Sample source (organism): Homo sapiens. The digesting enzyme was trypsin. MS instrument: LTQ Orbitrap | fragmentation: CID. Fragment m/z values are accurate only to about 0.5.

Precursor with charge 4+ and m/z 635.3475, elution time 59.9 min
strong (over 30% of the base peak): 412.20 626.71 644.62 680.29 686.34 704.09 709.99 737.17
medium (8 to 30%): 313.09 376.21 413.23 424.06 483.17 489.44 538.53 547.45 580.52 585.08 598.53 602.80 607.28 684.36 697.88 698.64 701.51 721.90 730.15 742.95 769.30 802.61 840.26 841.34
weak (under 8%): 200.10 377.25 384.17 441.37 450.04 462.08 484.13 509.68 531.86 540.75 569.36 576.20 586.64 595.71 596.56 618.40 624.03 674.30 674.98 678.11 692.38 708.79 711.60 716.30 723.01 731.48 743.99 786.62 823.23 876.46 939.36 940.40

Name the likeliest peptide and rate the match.
[+42.0106]-AAQVAPAAASSLGNPPPPPPSELK[+229.1629]
Assignment confidence: very high, 99%

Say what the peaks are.
313.09 -> b3; 376.21 -> y1; 377.25 -> y1 13C; 384.17 -> a4; 412.20 -> b4; 413.23 -> b4 13C; 483.17 -> b5; 484.13 -> b5 13C; 489.44 -> y2; 540.75 -> b12²⁺; 547.45 -> y8²⁺; 569.36 -> b13²⁺; 618.40 -> y3; 626.71 -> b14²⁺; 644.62 -> y10²⁺; 674.98 -> b15²⁺; 701.51 -> y11²⁺; 730.15 -> y12²⁺; 786.62 -> y13²⁺

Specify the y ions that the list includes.
y1, y2, y3, y8, y10, y11, y12 and y13.